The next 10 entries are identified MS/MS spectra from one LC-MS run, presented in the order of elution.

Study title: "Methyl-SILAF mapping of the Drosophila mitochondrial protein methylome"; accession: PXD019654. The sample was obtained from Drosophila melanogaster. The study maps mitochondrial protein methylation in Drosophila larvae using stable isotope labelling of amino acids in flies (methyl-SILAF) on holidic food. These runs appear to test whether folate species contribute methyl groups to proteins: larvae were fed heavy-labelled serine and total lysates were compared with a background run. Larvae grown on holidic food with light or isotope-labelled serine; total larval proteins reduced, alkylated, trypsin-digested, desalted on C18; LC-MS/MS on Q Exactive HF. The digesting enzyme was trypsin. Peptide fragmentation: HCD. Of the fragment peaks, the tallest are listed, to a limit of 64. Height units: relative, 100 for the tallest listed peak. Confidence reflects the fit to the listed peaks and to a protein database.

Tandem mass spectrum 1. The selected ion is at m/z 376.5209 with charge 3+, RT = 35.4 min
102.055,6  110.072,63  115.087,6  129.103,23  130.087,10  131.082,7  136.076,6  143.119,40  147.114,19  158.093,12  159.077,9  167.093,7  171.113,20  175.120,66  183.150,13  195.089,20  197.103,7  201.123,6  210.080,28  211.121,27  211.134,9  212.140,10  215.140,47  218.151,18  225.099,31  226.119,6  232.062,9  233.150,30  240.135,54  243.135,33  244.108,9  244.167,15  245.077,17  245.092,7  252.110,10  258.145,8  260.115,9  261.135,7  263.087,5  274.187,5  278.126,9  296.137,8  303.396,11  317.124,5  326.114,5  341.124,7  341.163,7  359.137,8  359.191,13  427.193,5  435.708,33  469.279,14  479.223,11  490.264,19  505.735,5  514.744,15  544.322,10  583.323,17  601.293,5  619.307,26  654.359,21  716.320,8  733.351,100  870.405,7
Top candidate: VASHNEDTVR, probability 0.99
Formula: C45H74N16O18; Theoretical neutral mass: 1126.5367 Da; Precursor mass error: +3.7 ppm; Bonds covered: 8 of 9; Peptide ends: one end was not made by the enzyme
Ions assigned: {"imm E": 102.055, "imm H": 110.072, "AS-CO internal": 131.082, "a2": 143.119, "y1-NH3": 158.093, "AS internal": 159.077, "b2": 171.113, "y1": 175.120, "SH-CO internal": 197.103, "TV internal": 201.123, "SH internal": 225.099, "b3-H2O": 240.135, "ED internal": 245.077, "HN internal": 252.110, "b3": 258.145, "y2": 274.187, "ASH-H2O internal": 278.126, "ASH internal": 296.137, "y7-NH3++": 427.193, "y7++": 435.708, "y8++": 479.223, "y4": 490.264, "y9-H2O++": 505.735, "y9++": 514.744, "y5-H2O": 601.293, "y5": 619.307, "y6-NH3": 716.320, "y6": 733.351, "y7": 870.405}

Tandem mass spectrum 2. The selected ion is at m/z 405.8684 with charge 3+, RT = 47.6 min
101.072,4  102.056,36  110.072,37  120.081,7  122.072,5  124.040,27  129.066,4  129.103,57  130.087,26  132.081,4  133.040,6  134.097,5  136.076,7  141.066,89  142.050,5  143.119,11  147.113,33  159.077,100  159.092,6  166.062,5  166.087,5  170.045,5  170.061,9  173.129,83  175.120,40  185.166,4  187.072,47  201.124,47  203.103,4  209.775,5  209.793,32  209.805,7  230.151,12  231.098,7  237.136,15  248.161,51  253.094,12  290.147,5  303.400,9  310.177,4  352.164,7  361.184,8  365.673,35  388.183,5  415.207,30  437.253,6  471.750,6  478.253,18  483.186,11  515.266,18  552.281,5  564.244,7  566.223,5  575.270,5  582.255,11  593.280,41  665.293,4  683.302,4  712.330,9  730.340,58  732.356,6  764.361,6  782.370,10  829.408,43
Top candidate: GESIVHDTETK, probability 0.99
Formula: C50H82N14O21; Theoretical neutral mass: 1214.5779 Da; Precursor mass error: +4.5 ppm; Bonds covered: 8 of 10; Peptide ends: one end was not made by the enzyme
Ions assigned: {"imm E": 102.056, "imm H": 110.072, "y1-H2O": 129.103, "y1-NH3": 130.087, "y1": 147.113, "a2": 159.077, "SI-CO internal": 173.129, "b2": 187.072, "SI internal": 201.124, "TE-CO internal": 203.103, "y2-H2O": 230.151, "TE internal": 231.098, "VH internal": 237.136, "y2": 248.161, "HD internal": 253.094, "VHD internal": 352.164, "y6++": 365.673, "y7++": 415.207, "SIVH internal": 437.253, "y8++": 471.750, "y4": 478.253, "HDTE internal": 483.186, "y9++": 515.266, "y5-H2O": 575.270, "y5": 593.280, "y6-H2O": 712.330, "y6": 730.340, "y7": 829.408}

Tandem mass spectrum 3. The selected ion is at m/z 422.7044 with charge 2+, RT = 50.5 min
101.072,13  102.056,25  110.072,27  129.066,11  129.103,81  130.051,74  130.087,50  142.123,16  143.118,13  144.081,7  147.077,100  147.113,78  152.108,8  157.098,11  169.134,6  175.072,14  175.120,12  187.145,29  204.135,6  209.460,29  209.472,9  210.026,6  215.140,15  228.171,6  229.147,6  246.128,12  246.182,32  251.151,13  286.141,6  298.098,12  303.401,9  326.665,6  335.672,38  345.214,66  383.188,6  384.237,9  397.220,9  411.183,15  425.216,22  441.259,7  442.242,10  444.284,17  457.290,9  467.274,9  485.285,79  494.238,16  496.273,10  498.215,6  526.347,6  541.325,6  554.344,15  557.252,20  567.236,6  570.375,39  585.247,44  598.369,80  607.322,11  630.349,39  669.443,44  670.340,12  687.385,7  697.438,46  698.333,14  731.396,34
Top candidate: SSLHC[Carbamidomethyl]IQ, probability 0.95
Formula: C34H57N11O12S; Theoretical neutral mass: 843.3909 Da; Precursor mass error: +4.0 ppm; Bonds covered: 5 of 6; Peptide ends: one end was not made by the enzyme
Ions assigned: {"imm Q": 101.072, "imm H": 110.072, "y1-H2O": 129.066, "y1-NH3": 130.051, "y1": 147.077, "b2": 175.072, "y5++": 335.672, "a4": 397.220, "LHC[Carbamidomethyl] internal": 411.183, "b4": 425.216, "SLHC[Carbamidomethyl] internal": 498.215, "y4": 557.252, "b5-H2O": 567.236, "b5": 585.247, "y5": 670.340, "b6": 698.333}

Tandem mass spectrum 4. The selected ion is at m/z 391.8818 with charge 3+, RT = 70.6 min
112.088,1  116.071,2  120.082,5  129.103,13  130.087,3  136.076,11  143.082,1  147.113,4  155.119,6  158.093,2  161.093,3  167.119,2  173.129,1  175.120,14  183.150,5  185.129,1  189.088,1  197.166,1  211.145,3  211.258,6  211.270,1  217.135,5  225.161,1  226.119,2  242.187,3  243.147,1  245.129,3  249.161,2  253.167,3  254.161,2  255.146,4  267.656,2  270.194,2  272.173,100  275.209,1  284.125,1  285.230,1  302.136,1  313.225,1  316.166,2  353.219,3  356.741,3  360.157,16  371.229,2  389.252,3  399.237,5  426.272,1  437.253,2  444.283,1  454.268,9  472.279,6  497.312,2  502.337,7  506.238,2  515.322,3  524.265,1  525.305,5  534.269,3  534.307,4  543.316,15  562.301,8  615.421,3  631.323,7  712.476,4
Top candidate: KLETAPFDPR, probability 0.99
Formula: C53H84N14O16; Theoretical neutral mass: 1172.6190 Da; Precursor mass error: +3.9 ppm; Bonds covered: 7 of 9; Peptide ends: one end was not made by the enzyme
Ions assigned: {"imm R-NH3": 112.088, "imm F": 120.082, "y1-NH3": 158.093, "y1": 175.120, "PF-CO internal": 217.135, "b2-NH3": 225.161, "b2": 242.187, "PF internal": 245.129, "y2-H2O": 254.161, "y2-NH3": 255.146, "y2": 272.173, "ETA-H2O internal": 284.125, "ETA internal": 302.136, "y5++": 316.166, "b3-H2O": 353.219, "PFD internal": 360.157, "b3": 371.229, "a4": 444.283, "b4-H2O": 454.268, "b4": 472.279, "a5": 515.322, "b5-H2O": 525.305, "y4": 534.269, "b5": 543.316, "y5": 631.323}

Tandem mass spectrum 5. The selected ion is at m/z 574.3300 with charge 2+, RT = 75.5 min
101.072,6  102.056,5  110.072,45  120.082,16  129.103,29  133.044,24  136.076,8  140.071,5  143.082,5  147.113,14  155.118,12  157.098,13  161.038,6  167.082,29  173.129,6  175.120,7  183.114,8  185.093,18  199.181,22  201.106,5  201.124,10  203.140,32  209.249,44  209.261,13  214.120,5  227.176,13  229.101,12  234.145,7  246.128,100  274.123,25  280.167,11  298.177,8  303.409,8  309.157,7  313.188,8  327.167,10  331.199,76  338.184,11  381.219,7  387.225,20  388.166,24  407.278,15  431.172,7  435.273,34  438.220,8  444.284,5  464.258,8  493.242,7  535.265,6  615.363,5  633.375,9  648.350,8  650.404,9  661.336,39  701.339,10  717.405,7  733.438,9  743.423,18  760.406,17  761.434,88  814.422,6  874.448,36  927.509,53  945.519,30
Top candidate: LLAHPTQPSLA, probability 0.99
Formula: C52H86N14O15; Theoretical neutral mass: 1146.6397 Da; Precursor mass error: +5.0 ppm; Bonds covered: 5 of 10; Peptide ends: one end was not made by the enzyme
Ions assigned: {"imm Q": 101.072, "imm H": 110.072, "a2": 199.181, "y2": 203.140, "b2": 227.176, "PSL-H2O internal": 280.167, "PSL internal": 298.177, "PTQ-H2O internal": 309.157, "PTQ internal": 327.167, "b7++": 381.219, "y4": 387.225, "a4": 407.278, "b4": 435.273, "b9-H2O++": 464.258, "b6-H2O": 615.363, "b6": 633.375, "a7": 733.438, "b7-H2O": 743.423, "b7": 761.434, "b9-H2O": 927.509, "b9": 945.519}

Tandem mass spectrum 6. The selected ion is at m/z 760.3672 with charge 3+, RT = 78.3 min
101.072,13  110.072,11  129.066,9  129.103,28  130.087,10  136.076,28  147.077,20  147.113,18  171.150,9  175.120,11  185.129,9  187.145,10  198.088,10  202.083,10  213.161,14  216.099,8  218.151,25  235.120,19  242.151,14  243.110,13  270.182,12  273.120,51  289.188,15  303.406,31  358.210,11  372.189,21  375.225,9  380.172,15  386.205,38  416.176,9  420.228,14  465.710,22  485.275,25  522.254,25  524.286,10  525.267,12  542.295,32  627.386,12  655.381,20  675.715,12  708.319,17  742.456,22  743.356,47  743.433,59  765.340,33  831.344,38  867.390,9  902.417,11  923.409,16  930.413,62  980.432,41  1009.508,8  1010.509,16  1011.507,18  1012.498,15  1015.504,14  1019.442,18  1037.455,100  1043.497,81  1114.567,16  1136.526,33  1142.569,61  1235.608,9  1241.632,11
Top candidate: ERQEC[Carbamidomethyl]QVLVVGGGTGGC[Carbamidomethyl]AMAAK at M+1, probability 0.99
Formula: C91H156N30O32S3; Theoretical neutral mass: 2277.0664 Da; Bonds covered: 13 of 21
Ions assigned: {"imm Q": 101.072, "y1-H2O": 129.103, "y1-NH3": 130.087, "y1": 147.113, "GGT-H2O internal": 198.088, "VL internal": 213.161, "GGT internal": 216.099, "y2": 218.151, "GGGT internal": 273.120, "y3": 289.188, "b6++": 416.176, "y4": 420.228, "b7++": 465.710, "b8++": 522.254, "y7": 708.319, "y8": 765.340, "b6": 831.344, "a7": 902.417, "y10": 923.409, "b7": 930.413, "y11": 980.432, "a8": 1015.504, "y12-H2O": 1019.442, "y12": 1037.455, "b8": 1043.497, "a9": 1114.567, "y13": 1136.526, "b9": 1142.569, "b10": 1241.632}

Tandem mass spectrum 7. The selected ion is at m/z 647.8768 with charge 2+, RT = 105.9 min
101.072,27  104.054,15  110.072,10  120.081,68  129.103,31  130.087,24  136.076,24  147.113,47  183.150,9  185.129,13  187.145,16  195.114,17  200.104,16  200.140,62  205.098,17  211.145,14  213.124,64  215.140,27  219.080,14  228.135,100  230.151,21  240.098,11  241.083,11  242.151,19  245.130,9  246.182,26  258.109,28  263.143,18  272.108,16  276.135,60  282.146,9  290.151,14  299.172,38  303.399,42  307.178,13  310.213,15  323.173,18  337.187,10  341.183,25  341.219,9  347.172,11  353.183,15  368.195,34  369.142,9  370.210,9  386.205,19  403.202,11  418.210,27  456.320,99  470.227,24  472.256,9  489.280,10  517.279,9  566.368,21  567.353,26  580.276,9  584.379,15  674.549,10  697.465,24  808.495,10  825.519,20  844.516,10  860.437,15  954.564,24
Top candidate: [Formyl]-LAQEQIQPLVK, probability 0.85 or something else, probability 0.15
Formula: C58H99N15O18; Theoretical neutral mass: 1293.7293 Da; Precursor mass error: +7.6 ppm; Bonds covered: 8 of 10
Ions assigned: {"imm Q": 101.072, "y1-H2O": 129.103, "y1-NH3": 130.087, "y1": 147.113, "a2": 185.129, "b2-H2O": 195.114, "b2": 213.124, "y2": 246.182, "PLV internal": 310.213, "b3-H2O": 323.173, "b3": 341.183, "QIQ internal": 370.210, "y4": 456.320, "b4": 470.227, "y5-NH3": 567.353, "b5-H2O": 580.276, "y5": 584.379, "y6": 697.465, "y7-NH3": 808.495, "y7": 825.519, "y8": 954.564}

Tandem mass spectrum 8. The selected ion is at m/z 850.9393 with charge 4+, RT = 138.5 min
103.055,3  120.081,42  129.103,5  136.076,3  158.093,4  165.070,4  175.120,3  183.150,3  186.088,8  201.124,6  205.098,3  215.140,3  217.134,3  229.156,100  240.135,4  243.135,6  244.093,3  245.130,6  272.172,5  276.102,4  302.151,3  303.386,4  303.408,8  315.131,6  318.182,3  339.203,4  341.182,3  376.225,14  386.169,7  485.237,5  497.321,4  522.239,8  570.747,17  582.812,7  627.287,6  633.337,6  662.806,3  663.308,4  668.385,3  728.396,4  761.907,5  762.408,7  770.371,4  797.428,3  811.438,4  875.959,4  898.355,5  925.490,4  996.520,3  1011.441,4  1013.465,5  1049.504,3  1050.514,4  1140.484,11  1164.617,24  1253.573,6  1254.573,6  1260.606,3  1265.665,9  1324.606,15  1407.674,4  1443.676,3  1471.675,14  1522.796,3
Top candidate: NAEAVDGLQDLGFGFIEVGTVTPAAQEGNPKPR at M+3, probability 0.99
Formula: C149H233N41O50; Theoretical neutral mass: 3396.6950 Da; Bonds covered: 18 of 32
Ions assigned: {"imm F": 120.081, "a2": 158.093, "y1": 175.120, "b2": 186.088, "PAA internal": 240.135, "y2": 272.172, "b3": 315.131, "LGF internal": 318.182, "TPAA internal": 341.182, "b4": 386.169, "b5": 485.237, "y4": 497.321, "y11++": 582.812, "y12++": 633.337, "y6": 668.385, "y15++": 761.907, "y15++ isotope": 762.408, "b8": 770.371, "y7": 797.428, "y16++": 811.438, "y17++": 875.959, "y8": 925.490, "y9": 996.520, "b10": 1013.465, "y11": 1164.617, "y12": 1265.665, "y15": 1522.796}

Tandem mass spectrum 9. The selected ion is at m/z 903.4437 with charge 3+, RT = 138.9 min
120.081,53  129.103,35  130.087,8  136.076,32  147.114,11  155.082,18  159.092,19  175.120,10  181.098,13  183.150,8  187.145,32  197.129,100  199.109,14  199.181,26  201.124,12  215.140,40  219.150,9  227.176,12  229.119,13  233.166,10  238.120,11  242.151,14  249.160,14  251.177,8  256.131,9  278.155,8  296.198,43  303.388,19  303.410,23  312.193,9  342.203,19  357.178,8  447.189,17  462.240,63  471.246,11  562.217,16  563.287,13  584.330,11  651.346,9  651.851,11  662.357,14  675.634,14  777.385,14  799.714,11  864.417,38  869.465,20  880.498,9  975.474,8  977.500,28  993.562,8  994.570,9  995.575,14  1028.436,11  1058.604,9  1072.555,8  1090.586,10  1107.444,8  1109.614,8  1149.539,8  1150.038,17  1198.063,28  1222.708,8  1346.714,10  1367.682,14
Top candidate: ITVPGYEDGYFVGPTILSDVTPSMK with a sodium ion in place of a proton (+21.982 Da); the site is not settled, probability 0.90
Ions assigned: {"imm F": 120.081, "y1-H2O": 129.103, "y1-NH3": 130.087, "imm Y": 136.076, "y1": 147.114, "PG internal": 155.082, "PT-H2O internal": 181.098, "a2": 187.145, "b2-H2O": 197.129, "PT internal": 199.109, "IL-CO internal": 199.181, "TV internal": 201.124, "b2": 215.140, "IL internal": 227.176, "GPT-H2O internal": 238.120, "GPT internal": 256.131, "y2": 278.155, "b3-H2O": 296.198, "PTI internal": 312.193, "y4": 462.240, "y5": 563.287, "y6": 662.357, "y7": 777.385, "y8": 864.417, "y9": 977.500, "y10": 1090.586, "y21++": 1149.539, "y21++ isotope": 1150.038, "y22++": 1198.063}

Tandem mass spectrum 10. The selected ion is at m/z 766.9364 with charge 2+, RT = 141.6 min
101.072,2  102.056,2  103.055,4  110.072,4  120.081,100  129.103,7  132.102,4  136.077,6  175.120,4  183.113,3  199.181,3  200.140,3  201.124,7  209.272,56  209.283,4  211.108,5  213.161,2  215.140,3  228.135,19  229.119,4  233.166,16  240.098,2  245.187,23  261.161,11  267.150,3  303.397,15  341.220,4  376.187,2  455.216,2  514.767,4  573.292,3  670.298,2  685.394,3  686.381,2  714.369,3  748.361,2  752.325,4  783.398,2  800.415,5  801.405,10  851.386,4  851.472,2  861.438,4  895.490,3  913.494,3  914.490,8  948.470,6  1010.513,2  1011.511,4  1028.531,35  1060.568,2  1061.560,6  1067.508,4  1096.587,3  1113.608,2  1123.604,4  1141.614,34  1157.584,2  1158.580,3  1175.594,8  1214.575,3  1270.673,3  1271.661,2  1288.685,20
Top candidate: LNLSKEDLDLFIL, probability 0.99
Formula: C71H117N15O22; Theoretical neutral mass: 1531.8498 Da; Precursor mass error: +5.5 ppm; Bonds covered: 9 of 12; Peptide ends: one end was not made by the enzyme
Ions assigned: {"imm E": 102.056, "imm F": 120.081, "y1": 132.102, "LS-H2O internal": 183.113, "a2": 200.140, "LS internal": 201.124, "b2-NH3": 211.108, "b2": 228.135, "DL internal": 229.119, "LF-CO internal": 233.166, "y2": 245.187, "LF internal": 261.161, "b3": 341.220, "DLF internal": 376.187, "b9++": 514.767, "b6": 685.394, "b7-NH3": 783.398, "b7": 800.415, "b8-H2O": 895.490, "b8": 913.494, "b9-H2O": 1010.513, "b9-NH3": 1011.511, "b9": 1028.531, "b10-H2O": 1123.604, "b10": 1141.614, "b11-H2O": 1270.673, "b11-NH3": 1271.661, "b11": 1288.685}